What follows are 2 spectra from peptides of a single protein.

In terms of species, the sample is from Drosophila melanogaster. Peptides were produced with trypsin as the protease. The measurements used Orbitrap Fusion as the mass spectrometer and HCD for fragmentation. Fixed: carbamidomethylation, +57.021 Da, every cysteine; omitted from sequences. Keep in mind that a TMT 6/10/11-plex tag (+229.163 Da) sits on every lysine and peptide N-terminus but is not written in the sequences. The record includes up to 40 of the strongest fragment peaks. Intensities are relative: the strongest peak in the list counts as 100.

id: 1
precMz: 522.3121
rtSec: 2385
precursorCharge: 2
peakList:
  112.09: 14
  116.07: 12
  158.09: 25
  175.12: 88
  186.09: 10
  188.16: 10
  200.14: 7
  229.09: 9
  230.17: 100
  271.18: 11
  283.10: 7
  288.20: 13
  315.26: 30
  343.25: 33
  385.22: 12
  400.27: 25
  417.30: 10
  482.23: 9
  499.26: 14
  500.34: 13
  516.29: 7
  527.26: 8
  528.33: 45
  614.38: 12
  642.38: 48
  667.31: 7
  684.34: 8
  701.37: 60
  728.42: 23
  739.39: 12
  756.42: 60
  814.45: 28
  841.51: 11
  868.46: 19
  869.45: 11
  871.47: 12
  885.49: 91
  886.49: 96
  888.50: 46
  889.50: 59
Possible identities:
#1 IGQNNLR [firm]
Assignments:
ion	m/z
immonium R-NH3	112.09
y1-NH3	158.09
y1	175.12
int(GQ)	186.09
int(NN)	229.09
whole tag	230.17
y2-NH3	271.18
y2	288.20
a1	315.26
b1	343.25
y3-NH3	385.22
b2	400.27
y4-NH3	499.26
a3	500.34
y4	516.29
b3	528.33
a4	614.38
b4	642.38
y6-NH3	684.34
y6	701.37
a5	728.42
b5-NH3	739.39
b5	756.42

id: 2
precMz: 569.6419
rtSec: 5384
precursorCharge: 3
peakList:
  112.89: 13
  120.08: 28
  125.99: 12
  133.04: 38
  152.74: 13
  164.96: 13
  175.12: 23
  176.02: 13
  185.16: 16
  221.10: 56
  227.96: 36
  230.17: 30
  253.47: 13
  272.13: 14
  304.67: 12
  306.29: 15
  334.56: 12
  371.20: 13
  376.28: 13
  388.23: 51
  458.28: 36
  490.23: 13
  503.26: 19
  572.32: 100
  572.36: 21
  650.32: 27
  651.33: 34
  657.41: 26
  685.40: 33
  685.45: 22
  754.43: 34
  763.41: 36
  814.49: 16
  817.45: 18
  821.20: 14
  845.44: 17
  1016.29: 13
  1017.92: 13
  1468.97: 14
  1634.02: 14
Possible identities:
#1 LDNLCVIFDVNR [firm]
Assignments:
ion	m/z
immonium F	120.08
immonium C(cam)	133.04
y1	175.12
whole tag	230.17
y2-NH3	272.13
y3-NH3	371.20
y3	388.23
b2	458.28
y4	503.26
b3	572.32
y5	650.32
a4	657.41
b4	685.40
y6	763.41
a5	817.45
b5	845.44

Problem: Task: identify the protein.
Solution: transketolase (Tkt, Q9VHN7).

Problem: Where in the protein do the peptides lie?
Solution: LDNLCVIFDVNR (174-185), IGQNNLR (332-338).

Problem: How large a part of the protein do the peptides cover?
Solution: Coverage: 19 of 626 residues, 3%.